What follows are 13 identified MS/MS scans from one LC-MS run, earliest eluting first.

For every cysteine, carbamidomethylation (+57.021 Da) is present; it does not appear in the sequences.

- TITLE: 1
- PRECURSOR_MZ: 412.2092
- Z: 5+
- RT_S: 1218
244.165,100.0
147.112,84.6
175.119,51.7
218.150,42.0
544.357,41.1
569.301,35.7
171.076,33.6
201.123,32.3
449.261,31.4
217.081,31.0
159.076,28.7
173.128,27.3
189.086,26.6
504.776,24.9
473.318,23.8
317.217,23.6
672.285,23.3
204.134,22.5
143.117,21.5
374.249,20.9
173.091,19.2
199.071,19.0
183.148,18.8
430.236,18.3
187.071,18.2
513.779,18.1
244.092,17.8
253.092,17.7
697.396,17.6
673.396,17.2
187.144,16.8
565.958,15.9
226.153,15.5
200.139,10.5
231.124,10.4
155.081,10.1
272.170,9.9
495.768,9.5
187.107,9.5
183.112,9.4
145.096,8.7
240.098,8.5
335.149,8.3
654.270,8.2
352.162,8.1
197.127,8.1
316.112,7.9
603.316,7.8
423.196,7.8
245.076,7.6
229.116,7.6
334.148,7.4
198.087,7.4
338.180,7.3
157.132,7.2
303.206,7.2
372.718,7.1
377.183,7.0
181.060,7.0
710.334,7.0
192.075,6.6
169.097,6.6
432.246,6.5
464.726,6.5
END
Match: TDQQSKDEVESLKHDVAK
Estimated confidence: secure, 99%
Could also be: -
Calculated mass: 2056.0073 Da | Error: +1.1 ppm | From protein: HSF-type DNA-binding domain-containing protein (PTTT1_LOCUS43025, A0A8J9SDR8)
Assignments:
m/z 147.112: y1
m/z 189.086: a2
m/z 199.071: b2-H2O
m/z 200.139: y2-H2O
m/z 201.123: y2-NH3
m/z 217.081: b2
m/z 218.150: y2
m/z 317.217: y3
m/z 352.162: internal HDV
m/z 423.196: internal HDVA
m/z 432.246: y4
m/z 449.261: y8(2+)
m/z 504.776: y9-H2O(2+)
m/z 513.779: y9(2+)
m/z 569.301: y5
m/z 697.396: y6

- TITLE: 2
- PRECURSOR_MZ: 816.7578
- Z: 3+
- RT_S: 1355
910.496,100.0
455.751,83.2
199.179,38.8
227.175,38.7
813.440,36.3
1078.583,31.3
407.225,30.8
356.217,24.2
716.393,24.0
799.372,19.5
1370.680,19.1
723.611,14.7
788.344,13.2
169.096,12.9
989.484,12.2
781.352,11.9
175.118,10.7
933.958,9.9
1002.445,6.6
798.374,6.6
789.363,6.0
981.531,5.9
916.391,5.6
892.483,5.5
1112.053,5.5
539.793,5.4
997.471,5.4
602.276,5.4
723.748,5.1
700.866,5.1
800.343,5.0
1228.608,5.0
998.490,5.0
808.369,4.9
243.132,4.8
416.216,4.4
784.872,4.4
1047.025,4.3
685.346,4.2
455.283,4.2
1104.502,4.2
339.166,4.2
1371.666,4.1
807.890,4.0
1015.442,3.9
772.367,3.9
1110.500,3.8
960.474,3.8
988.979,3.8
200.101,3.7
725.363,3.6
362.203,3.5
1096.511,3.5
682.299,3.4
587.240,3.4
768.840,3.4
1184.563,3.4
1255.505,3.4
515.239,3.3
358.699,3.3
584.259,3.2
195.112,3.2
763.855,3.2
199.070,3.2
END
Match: LLEVQGESKEDAAPAPPPKENTK
Estimated confidence: probable, 90%
Could also be: -
Calculated mass: 2447.2544 Da | Error: -1.1 ppm | From protein: Nitrate reductase (PHATRDRAFT_54983, B7G997)
Assignments:
m/z 169.096: internal AP
m/z 195.112: internal PP
m/z 199.179: a2
m/z 227.175: b2
m/z 243.132: internal LE
m/z 356.217: b3
m/z 358.699: y6(2+)
m/z 362.203: y3
m/z 407.225: y7(2+)
m/z 455.283: b4
m/z 455.751: y8(2+)
m/z 539.793: y10(2+)
m/z 716.393: y6
m/z 725.363: b14-H2O(2+)
m/z 813.440: y7
m/z 892.483: y8-H2O
m/z 910.496: y8
m/z 981.531: y9
m/z 988.979: y19-NH3(2+)
m/z 1047.025: y20(2+)
m/z 1078.583: y10
m/z 1228.608: b11
m/z 1370.680: b13

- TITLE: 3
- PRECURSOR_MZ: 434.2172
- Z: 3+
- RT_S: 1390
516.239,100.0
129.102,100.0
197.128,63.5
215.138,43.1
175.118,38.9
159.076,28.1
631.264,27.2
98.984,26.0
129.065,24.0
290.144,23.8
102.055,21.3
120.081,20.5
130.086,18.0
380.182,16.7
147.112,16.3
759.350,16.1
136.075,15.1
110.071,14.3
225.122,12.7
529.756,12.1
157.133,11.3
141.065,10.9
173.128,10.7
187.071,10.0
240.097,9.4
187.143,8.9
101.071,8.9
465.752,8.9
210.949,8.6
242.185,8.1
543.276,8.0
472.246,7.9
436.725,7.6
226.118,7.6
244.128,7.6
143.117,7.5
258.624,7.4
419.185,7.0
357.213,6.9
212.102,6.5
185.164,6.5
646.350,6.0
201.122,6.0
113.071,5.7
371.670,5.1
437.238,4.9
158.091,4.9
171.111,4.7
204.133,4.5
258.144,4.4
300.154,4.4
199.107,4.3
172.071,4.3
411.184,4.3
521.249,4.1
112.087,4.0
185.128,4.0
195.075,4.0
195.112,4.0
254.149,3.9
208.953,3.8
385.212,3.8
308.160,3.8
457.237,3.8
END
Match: ELDAIKDPEDR
Estimated confidence: secure, 99%
Could also be: -
Calculated mass: 1299.6307 Da | Error: -0.7 ppm | From protein: Carbonic anhydrase (CA, Q945G8)
Assignments:
m/z 102.055: a1
m/z 112.087: R-NH3 immonium
m/z 158.091: y1-NH3
m/z 175.118: y1
m/z 215.138: a2
m/z 225.122: b2-H2O
m/z 258.624: y4(2+)
m/z 290.144: y2
m/z 300.154: internal LDA
m/z 357.213: internal IKD
m/z 371.670: y6-NH3(2+)
m/z 380.182: y6(2+)
m/z 411.184: b4-H2O
m/z 419.185: y3
m/z 436.725: y7(2+)
m/z 472.246: y8(2+)
m/z 516.239: y4
m/z 521.249: y9-NH3(2+)
m/z 529.756: y9(2+)
m/z 631.264: y5
m/z 759.350: y6

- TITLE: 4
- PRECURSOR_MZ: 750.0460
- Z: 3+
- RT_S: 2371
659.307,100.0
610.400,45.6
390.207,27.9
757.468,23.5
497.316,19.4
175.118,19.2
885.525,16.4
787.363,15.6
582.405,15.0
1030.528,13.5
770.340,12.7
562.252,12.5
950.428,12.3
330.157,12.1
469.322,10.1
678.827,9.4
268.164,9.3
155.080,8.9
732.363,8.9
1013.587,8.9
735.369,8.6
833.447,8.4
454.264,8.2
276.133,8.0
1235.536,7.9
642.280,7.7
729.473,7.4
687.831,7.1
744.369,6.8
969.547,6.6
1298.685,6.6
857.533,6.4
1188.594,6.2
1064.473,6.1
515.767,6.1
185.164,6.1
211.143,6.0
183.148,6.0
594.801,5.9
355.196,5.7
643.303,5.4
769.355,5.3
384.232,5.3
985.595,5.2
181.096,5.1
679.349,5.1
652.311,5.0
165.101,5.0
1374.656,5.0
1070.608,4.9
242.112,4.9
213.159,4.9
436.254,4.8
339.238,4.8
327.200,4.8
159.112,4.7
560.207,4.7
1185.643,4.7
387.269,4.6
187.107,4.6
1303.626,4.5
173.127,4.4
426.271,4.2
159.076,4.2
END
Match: RINIIFQQGNNYQPGDSQR
Estimated confidence: secure, 99%
Could also be: -
Calculated mass: 2247.1145 Da | Error: +0.8 ppm | From protein: Chlorophyll a-b binding protein, chloroplastic (PTTT1_LOCUS50880, A0A8J9TFJ8)
Assignments:
m/z 155.080: internal PG
m/z 175.118: y1
m/z 276.133: internal FQ
m/z 330.157: y6(2+)
m/z 384.232: b3
m/z 390.207: y3
m/z 469.322: a4
m/z 497.316: b4
m/z 562.252: y5
m/z 582.405: a5
m/z 610.400: b5
m/z 642.280: y6-NH3
m/z 659.307: y6
m/z 729.473: a6
m/z 744.369: parent-NH3(3+)
m/z 757.468: b6
m/z 769.355: y7-H2O
m/z 770.340: y7-NH3
m/z 787.363: y7
m/z 857.533: a7
m/z 885.525: b7
m/z 950.428: y8
m/z 1013.587: b8
m/z 1064.473: y9
m/z 1070.608: b9
m/z 1235.536: y11
m/z 1298.685: b11

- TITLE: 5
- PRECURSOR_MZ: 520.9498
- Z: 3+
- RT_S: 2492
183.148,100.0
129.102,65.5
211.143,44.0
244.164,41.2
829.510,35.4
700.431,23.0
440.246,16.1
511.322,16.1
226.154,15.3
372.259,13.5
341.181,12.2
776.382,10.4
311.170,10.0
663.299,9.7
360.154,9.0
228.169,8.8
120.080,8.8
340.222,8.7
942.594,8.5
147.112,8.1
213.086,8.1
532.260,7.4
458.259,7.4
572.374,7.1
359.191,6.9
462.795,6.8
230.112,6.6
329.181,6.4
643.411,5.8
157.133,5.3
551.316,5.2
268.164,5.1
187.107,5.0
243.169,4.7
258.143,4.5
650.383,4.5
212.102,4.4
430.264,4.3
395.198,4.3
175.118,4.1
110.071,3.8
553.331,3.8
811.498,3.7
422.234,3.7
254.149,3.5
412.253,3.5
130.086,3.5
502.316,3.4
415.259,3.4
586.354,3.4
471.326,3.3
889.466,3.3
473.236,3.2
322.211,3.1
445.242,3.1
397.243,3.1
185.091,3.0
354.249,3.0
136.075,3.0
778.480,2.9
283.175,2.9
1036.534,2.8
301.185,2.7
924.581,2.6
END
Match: ALKPDFIIMHGYR
Estimated confidence: probable, 90%
Could also be: -
Calculated mass: 1559.8283 Da | Error: -0.4 ppm | From protein: Uncharacterized protein (PHATR_46929, B5Y488)
Assignments:
m/z 110.071: H immonium
m/z 120.080: F immonium
m/z 136.075: Y immonium
m/z 157.133: a2
m/z 175.118: y1
m/z 254.149: b5-H2O(2+)
m/z 395.198: y3
m/z 445.242: y7(2+)
m/z 532.260: y4
m/z 663.299: y5
m/z 776.382: y6
m/z 889.466: y7
m/z 1036.534: y8

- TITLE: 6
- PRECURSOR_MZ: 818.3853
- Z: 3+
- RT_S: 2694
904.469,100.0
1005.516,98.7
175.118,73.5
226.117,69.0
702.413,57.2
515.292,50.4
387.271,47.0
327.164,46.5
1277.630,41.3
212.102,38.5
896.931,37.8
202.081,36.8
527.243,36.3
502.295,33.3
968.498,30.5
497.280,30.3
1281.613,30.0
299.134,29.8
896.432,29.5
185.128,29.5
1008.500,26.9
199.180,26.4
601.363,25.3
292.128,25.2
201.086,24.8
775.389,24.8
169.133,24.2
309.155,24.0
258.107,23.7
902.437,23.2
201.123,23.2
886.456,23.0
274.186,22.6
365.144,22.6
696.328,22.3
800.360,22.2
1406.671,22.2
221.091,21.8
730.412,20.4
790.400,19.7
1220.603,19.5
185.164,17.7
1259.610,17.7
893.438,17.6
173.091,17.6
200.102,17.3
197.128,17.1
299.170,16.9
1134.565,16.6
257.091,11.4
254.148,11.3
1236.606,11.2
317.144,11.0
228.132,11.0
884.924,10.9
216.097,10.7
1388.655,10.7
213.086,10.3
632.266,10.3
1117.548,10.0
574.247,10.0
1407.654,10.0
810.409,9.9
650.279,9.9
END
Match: ASASFGEPQTAEGSQTSDTVDIVR
Estimated confidence: secure, 99%
Could also be: -
Calculated mass: 2452.1354 Da | Error: -0.5 ppm | From protein: Procollagen-proline 4-dioxygenase (PHATRDRAFT_49523, B7GAW7)
Assignments:
m/z 173.091: internal TA
m/z 175.118: y1
m/z 201.086: internal AE
m/z 201.123: internal TV
m/z 212.102: b3-H2O
m/z 216.097: internal SQ
m/z 226.117: internal PQ
m/z 258.107: internal AEG
m/z 274.186: y2
m/z 292.128: internal SFG
m/z 299.134: b4-H2O
m/z 309.155: internal PQT-H2O
m/z 317.144: b4
m/z 327.164: internal PQT
m/z 387.271: y3
m/z 502.295: y4
m/z 527.243: internal PQTAE
m/z 601.363: y5
m/z 632.266: b7-H2O
m/z 650.279: b7
m/z 702.413: y6
m/z 886.456: y8-H2O
m/z 893.438: y17-H2O(2+)
m/z 902.437: y17(2+)
m/z 904.469: y8
m/z 1005.516: y9
m/z 1220.603: y11
m/z 1259.610: y12-H2O
m/z 1277.630: y12
m/z 1388.655: y13-H2O
m/z 1406.671: y13

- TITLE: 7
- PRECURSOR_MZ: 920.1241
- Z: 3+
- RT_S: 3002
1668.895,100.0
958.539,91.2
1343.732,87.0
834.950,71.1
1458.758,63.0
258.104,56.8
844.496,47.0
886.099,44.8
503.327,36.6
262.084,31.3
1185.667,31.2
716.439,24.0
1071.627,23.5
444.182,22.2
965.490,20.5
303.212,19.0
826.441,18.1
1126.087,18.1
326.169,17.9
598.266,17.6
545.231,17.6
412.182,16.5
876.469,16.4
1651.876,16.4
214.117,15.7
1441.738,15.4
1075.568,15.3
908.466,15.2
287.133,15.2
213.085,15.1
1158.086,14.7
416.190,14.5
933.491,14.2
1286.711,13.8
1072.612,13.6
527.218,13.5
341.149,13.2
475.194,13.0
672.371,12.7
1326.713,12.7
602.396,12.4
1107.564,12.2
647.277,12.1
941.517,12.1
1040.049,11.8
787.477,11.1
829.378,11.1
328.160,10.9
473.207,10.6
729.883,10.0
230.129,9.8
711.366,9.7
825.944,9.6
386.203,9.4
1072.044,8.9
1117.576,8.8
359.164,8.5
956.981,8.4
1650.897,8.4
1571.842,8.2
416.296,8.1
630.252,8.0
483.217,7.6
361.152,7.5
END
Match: DAAWTANVNM(ox)PIDGTNINGANVSIKR
Estimated confidence: secure, 99%
Could also be: -
Calculated mass: 2757.3504 Da | Error: +0.0 ppm
Assignments:
m/z 214.117: internal NV
m/z 258.104: b3
m/z 262.084: internal NM(ox)
m/z 287.133: internal TAN
m/z 303.212: y2
m/z 326.169: internal PID
m/z 328.160: internal NVN
m/z 361.152: internal VNM(ox)
m/z 386.203: internal TANV
m/z 416.190: a4
m/z 416.296: y3
m/z 444.182: b4
m/z 473.207: internal M(ox)PID
m/z 475.194: internal NVNM(ox)
m/z 503.327: y4
m/z 527.218: b5-H2O
m/z 545.231: b5
m/z 602.396: y5
m/z 672.371: y13(2+)
m/z 716.439: y6
m/z 729.883: y14(2+)
m/z 787.477: y7
m/z 825.944: y16-H2O(2+)
m/z 826.441: y16-NH3(2+)
m/z 829.378: b8
m/z 834.950: y16(2+)
m/z 844.496: y8
m/z 876.469: y17-CH4SO(2+)
m/z 908.466: y17(2+)
m/z 933.491: y18-CH4SO(2+)
m/z 941.517: y9-NH3
m/z 956.981: y18-NH3(2+)
m/z 958.539: y9
m/z 965.490: y18(2+)
m/z 1040.049: y20-CH4SO(2+)
m/z 1071.627: y10
m/z 1072.044: y20(2+)
m/z 1075.568: y21-CH4SO(2+)
m/z 1107.564: y21(2+)
m/z 1126.087: y22-CH4SO(2+)
m/z 1158.086: y22(2+)
m/z 1185.667: y11
m/z 1286.711: y12
m/z 1326.713: y13-NH3
m/z 1343.732: y13
m/z 1441.738: y14-NH3
m/z 1458.758: y14
m/z 1571.842: y15
m/z 1650.897: y16-H2O
m/z 1651.876: y16-NH3
m/z 1668.895: y16

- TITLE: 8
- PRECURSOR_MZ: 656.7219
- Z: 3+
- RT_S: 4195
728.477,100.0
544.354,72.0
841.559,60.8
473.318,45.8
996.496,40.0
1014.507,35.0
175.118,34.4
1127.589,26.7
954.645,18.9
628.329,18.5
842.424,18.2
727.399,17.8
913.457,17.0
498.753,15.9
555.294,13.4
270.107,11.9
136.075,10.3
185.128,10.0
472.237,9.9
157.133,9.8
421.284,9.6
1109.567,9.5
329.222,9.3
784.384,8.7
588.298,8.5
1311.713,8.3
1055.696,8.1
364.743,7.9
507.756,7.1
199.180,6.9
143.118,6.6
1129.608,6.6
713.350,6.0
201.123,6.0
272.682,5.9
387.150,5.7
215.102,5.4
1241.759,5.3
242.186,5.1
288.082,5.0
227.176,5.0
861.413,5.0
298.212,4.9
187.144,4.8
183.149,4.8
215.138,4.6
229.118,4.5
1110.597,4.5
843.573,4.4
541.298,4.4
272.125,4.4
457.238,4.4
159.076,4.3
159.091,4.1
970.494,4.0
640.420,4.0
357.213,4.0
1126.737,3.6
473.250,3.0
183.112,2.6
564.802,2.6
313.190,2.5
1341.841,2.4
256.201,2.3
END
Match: KLDDGVVDATLLAIAGLKR
Estimated confidence: secure, 99%
Could also be: -
Calculated mass: 1967.1415 Da | Error: +1.2 ppm | From protein: Porphobilinogen deaminase, chloroplastic (PTTT1_LOCUS54484, A0A8J9TGU4)
Assignments:
m/z 157.133: internal LA-CO
m/z 175.118: y1
m/z 185.128: internal LA
m/z 187.144: internal TL-CO
m/z 199.180: internal LL-CO
m/z 201.123: internal LD-CO
m/z 215.102: internal VD
m/z 215.138: internal TL
m/z 227.176: internal LL
m/z 229.118: internal LD
m/z 242.186: b2
m/z 272.125: internal DGV
m/z 272.682: y5(2+)
m/z 288.082: internal DDG
m/z 298.212: internal LLA
m/z 329.222: y6(2+)
m/z 357.213: b3
m/z 364.743: y7(2+)
m/z 387.150: internal DDGV
m/z 421.284: y8(2+)
m/z 457.238: b9(2+)
m/z 472.237: b4
m/z 473.318: y4
m/z 498.753: b10-H2O(2+)
m/z 507.756: b10(2+)
m/z 544.354: y5
m/z 555.294: b11-H2O(2+)
m/z 628.329: b6
m/z 640.420: y6-NH3
m/z 727.399: b7
m/z 728.477: y7
m/z 841.559: y8
m/z 842.424: b8
m/z 913.457: b9
m/z 954.645: y9
m/z 996.496: b10-H2O
m/z 1014.507: b10
m/z 1055.696: y10
m/z 1109.567: b11-H2O
m/z 1126.737: y11
m/z 1127.589: b11
m/z 1241.759: y12
m/z 1311.713: b13

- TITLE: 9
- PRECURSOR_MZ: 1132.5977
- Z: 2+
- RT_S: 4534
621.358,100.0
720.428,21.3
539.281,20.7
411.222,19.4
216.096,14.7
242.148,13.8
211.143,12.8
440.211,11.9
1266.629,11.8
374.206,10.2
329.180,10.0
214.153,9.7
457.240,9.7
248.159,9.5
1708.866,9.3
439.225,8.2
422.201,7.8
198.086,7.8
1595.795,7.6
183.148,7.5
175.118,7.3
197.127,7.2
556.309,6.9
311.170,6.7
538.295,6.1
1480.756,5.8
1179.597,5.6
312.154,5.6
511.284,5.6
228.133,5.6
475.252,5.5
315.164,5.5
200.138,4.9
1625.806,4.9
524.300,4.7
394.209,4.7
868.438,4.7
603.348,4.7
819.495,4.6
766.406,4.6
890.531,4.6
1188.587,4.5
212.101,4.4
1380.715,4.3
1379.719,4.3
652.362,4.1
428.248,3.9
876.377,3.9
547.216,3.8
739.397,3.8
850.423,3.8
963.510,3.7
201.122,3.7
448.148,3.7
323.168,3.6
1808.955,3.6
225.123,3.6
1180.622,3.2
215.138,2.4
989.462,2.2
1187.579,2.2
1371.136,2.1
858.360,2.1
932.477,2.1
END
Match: QLSQVLDTLSCEAVVPLYTK
Estimated confidence: secure, 99%
Could also be: -
Calculated mass: 2263.1770 Da | Error: +1.7 ppm | From protein: Uncharacterized protein (PTTT1_LOCUS43344, A0A8J9X5W5)
Assignments:
m/z 183.148: internal PL-CO
m/z 197.127: internal VP
m/z 198.086: internal SQ-H2O
m/z 200.138: internal QV-CO
m/z 201.122: internal LS
m/z 211.143: internal PL
m/z 214.153: a2
m/z 215.138: internal TL
m/z 216.096: internal SQ
m/z 225.123: b2-NH3
m/z 228.133: internal QV
m/z 242.148: b2
m/z 248.159: y2
m/z 311.170: b3-H2O
m/z 312.154: b3-NH3
m/z 315.164: internal SQV
m/z 329.180: b3
m/z 374.206: internal PLY
m/z 411.222: y3
m/z 428.248: internal LSQV
m/z 439.225: b4-H2O
m/z 440.211: b4-NH3
m/z 448.148: internal SCEA
m/z 457.240: b4
m/z 475.252: internal PLYT
m/z 524.300: y4
m/z 538.295: b5-H2O
m/z 539.281: b5-NH3
m/z 556.309: b5
m/z 603.348: y5-H2O
m/z 621.358: y5
m/z 652.362: b6-NH3
m/z 720.428: y6
m/z 766.406: b7-H2O
m/z 819.495: y7
m/z 868.438: b8-NH3
m/z 890.531: y8
m/z 1179.597: y10
m/z 1266.629: y11
m/z 1379.719: y12
m/z 1380.715: y12+i
m/z 1480.756: y13
m/z 1595.795: y14
m/z 1625.806: b15-H2O
m/z 1708.866: y15

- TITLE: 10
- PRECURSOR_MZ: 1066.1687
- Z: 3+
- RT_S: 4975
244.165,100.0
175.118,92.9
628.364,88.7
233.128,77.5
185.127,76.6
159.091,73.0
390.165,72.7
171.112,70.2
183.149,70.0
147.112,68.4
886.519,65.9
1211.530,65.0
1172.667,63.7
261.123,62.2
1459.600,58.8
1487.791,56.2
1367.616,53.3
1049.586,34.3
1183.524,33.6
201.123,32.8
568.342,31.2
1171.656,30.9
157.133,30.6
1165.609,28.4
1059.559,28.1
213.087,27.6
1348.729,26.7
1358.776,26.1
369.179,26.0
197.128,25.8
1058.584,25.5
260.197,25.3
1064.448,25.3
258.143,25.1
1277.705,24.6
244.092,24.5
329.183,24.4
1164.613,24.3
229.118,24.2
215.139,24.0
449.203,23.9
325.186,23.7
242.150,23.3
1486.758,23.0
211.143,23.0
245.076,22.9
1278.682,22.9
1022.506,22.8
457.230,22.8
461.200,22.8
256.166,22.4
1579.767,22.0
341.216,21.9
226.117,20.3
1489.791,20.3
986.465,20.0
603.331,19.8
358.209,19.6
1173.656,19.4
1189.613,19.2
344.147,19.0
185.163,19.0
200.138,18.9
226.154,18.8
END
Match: IAADCDRDFFM(ox)TPYEALDYGIIDEVIK
Estimated confidence: secure, 99%
Could also be: -
Calculated mass: 3195.4781 Da | Error: +1.9 ppm | From protein: ATP-dependent Clp protease proteolytic subunit (PHATRDRAFT_44382, B7FTX1)
Assignments:
m/z 147.112: y1
m/z 157.133: a2
m/z 185.127: b2
m/z 256.166: b3
m/z 260.197: y2
m/z 344.147: internal DEV
m/z 390.165: internal PYE
m/z 449.203: internal LDYG
m/z 457.230: internal IDEV
m/z 461.200: internal PYEA
m/z 603.331: y5
m/z 886.519: y8
m/z 1049.586: y9
m/z 1064.448: b9
m/z 1164.613: y10
m/z 1165.609: y10+i
m/z 1183.524: a10
m/z 1211.530: b10
m/z 1277.705: y11
m/z 1348.729: y12
m/z 1459.600: b12

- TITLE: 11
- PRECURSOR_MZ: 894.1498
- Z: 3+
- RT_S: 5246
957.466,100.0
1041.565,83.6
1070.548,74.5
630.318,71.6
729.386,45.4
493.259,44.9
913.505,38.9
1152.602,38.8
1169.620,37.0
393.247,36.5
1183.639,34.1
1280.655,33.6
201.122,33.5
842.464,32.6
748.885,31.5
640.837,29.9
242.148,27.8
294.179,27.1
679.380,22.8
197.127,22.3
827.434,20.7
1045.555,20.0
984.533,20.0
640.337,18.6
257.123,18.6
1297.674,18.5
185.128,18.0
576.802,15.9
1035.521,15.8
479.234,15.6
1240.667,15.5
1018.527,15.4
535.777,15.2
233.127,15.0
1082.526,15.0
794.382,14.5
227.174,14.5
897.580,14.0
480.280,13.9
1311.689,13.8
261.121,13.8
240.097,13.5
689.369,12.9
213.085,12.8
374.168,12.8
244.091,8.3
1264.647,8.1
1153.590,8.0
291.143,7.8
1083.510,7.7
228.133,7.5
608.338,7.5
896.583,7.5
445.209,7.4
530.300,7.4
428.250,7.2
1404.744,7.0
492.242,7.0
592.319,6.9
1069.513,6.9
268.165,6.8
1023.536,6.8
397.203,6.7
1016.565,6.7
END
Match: SLPPVVSQAYDLLQQGAALVHGTSTK
Estimated confidence: probable, 90%
Could also be: -
Calculated mass: 2679.4232 Da | Error: +1.6 ppm | From protein: Uncharacterized protein (PTTT1_LOCUS53738, A0A8J9SK07)
Assignments:
m/z 185.128: internal AL
m/z 197.127: internal PV
m/z 201.122: b2
m/z 227.174: internal LL
m/z 242.148: internal LQ
m/z 257.123: internal QQ
m/z 294.179: internal PPV
m/z 393.247: internal PPVV
m/z 480.280: internal PPVVS
m/z 493.259: y5
m/z 576.802: y12-NH3(2+)
m/z 608.338: internal PPVVSQ
m/z 630.318: y6
m/z 640.337: y13-H2O(2+)
m/z 640.837: y13-NH3(2+)
m/z 729.386: y7
m/z 827.434: y24(3+)
m/z 842.464: y8
m/z 913.505: y9
m/z 984.533: y10
m/z 1023.536: y11-H2O
m/z 1035.521: y20-H2O(2+)
m/z 1041.565: y11
m/z 1152.602: y12-NH3
m/z 1169.620: y12
m/z 1240.667: y24(2+)
m/z 1280.655: y13-NH3
m/z 1297.674: y13

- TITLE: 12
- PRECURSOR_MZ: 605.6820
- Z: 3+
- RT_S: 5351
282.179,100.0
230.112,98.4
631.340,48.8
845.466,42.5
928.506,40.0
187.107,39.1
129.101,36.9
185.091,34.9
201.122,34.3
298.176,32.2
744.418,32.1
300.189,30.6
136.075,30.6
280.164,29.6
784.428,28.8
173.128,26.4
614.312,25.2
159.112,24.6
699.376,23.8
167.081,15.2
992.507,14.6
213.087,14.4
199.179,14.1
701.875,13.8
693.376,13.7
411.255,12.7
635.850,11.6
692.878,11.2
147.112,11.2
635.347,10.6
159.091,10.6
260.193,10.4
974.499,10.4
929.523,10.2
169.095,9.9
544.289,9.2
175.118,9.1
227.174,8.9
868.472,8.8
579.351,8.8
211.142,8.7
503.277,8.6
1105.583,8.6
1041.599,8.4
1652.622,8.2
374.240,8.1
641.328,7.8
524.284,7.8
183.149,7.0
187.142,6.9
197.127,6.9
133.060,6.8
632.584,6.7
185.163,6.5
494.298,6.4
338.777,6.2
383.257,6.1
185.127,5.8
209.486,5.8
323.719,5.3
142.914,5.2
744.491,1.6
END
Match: VSLLPSLLM(ox)TIQENLK
Estimated confidence: secure, 99%
Could also be: -
Calculated mass: 1814.0223 Da | Error: +1.0 ppm | From protein: Phenylalanine--tRNA ligase beta subunit, chloroplastic (pheT, A0T0H4)
Assignments:
m/z 129.101: y1-H2O
m/z 147.112: y1
m/z 159.112: a2
m/z 167.081: internal PS-H2O
m/z 169.095: b2-H2O
m/z 173.128: internal SL-CO
m/z 183.149: internal LP-CO
m/z 185.091: internal PS
m/z 187.107: b2
m/z 199.179: internal LL-CO
m/z 201.122: internal SL
m/z 211.142: internal LP
m/z 227.174: internal LL
m/z 260.193: y2
m/z 280.164: internal LPS-H2O
m/z 282.179: b3-H2O
m/z 298.176: internal LPS
m/z 300.189: b3
m/z 374.240: y3
m/z 411.255: internal SLLP
m/z 503.277: y4
m/z 544.289: y9-H2O(2+)
m/z 579.351: b6-H2O
m/z 614.312: y5-NH3
m/z 631.340: y5
m/z 692.878: y12-H2O(2+)
m/z 693.376: y12-NH3(2+)
m/z 701.875: y12(2+)
m/z 744.418: y6
m/z 845.466: y7
m/z 928.506: y8-CH4SO
m/z 974.499: y8-H2O
m/z 992.507: y8
m/z 1105.583: y9

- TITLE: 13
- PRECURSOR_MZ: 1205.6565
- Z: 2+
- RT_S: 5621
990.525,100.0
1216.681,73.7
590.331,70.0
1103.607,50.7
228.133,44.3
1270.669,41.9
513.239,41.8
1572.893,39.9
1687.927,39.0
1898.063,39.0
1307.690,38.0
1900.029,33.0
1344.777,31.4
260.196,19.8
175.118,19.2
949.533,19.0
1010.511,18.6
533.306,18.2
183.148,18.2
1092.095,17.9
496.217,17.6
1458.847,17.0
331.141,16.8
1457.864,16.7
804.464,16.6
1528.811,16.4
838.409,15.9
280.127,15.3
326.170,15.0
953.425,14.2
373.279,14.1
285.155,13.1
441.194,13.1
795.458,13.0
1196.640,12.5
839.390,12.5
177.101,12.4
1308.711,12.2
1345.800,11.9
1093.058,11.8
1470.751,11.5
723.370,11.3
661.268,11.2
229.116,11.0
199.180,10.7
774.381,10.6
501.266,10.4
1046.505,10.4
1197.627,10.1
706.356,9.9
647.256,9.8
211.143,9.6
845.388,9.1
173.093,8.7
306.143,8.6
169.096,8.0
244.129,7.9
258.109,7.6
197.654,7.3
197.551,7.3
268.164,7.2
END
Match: VQGNNPLDDLKLLGETIGCLIK
Estimated confidence: secure, 99%
Could also be: -
Calculated mass: 2409.2937 Da | Error: +1.9 ppm | From protein: Geranylgeranyl diphosphate reductase, chloroplastic (PTTT1_LOCUS1495, A0A8J9T4A5)
Assignments:
m/z 183.148: internal PL-CO
m/z 211.143: internal PL
m/z 228.133: b2
m/z 229.116: internal LD
m/z 260.196: y2
m/z 285.155: b3
m/z 326.170: internal PLD
m/z 331.141: internal IGC
m/z 373.279: y3
m/z 441.194: internal PLDD
m/z 496.217: b5-NH3
m/z 513.239: b5
m/z 533.306: y4
m/z 590.331: y5
m/z 706.356: b7-NH3
m/z 723.370: b7
m/z 804.464: y7
m/z 838.409: b8
m/z 949.533: y17(2+)
m/z 953.425: b9
m/z 990.525: y9
m/z 1010.511: b19-H2O(2+)
m/z 1092.095: y20(2+)
m/z 1103.607: y10
m/z 1196.640: parent-H2O(2+)
m/z 1216.681: y11
m/z 1307.690: b12
m/z 1344.777: y12
m/z 1457.864: y13
m/z 1572.893: y14
m/z 1687.927: y15
m/z 1898.063: y17

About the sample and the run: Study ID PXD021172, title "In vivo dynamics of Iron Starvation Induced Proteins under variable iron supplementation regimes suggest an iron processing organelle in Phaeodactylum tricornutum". Organism of origin: Phaeodactylum tricornutum. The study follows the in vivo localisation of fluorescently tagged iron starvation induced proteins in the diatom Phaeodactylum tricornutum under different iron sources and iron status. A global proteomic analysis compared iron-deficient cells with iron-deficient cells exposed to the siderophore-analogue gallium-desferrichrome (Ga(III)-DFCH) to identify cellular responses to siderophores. Experimental condition: material: cells. Digestion enzyme: trypsin. The instrument used was Q Exactive Plus.